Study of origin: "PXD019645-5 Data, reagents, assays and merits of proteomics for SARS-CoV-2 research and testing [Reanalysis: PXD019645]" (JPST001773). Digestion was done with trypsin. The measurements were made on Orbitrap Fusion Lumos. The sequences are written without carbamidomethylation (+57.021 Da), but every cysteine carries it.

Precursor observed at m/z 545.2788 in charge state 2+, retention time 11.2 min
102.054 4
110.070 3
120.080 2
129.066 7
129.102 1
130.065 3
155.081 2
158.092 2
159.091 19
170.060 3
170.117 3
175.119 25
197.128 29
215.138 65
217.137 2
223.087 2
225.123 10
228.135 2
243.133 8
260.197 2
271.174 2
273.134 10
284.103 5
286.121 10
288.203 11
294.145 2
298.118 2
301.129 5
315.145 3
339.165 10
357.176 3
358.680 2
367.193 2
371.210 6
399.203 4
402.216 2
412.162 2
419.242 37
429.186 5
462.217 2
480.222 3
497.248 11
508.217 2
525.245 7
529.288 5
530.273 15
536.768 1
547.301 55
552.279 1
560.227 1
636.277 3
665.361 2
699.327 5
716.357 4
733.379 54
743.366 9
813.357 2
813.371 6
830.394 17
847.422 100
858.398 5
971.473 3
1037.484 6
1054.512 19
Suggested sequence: EINWQMIR (confident)
Mods: none | Elemental formula: C48H76N14O13S | Precursor error: -0.6 ppm | Backbone bonds with an ion: 6 of 7
Explained peaks: 847.42 is y6+, 215.14 is a2+, 547.30 is y4+, 733.38 is y5+, 419.24 is y3+, 175.12 is y1+, 159.09 is imm. W, 830.39 is y6-NH3+, 530.27 is y4-NH3+, 288.20 is y2+, 273.13 is NW-CO internal, 339.17 is b3-H2O+, 225.12 is b2-H2O+, 243.13 is b2+, 525.25 is b4-H2O+, 429.19 is NWQ internal, 301.13 is NW internal, 529.29 is y4-H2O+, 102.05 is a1+, 716.36 is y5-NH3+, 357.18 is b3+, 315.15 is WQ internal, 402.22 is y3-NH3+, 271.17 is y2-NH3+, 367.19 is y5++, 158.09 is y1-NH3+, 358.68 is y5-NH3++, 228.14 is IN internal, 560.23 is NWQM internal, 536.77 is p-NH3++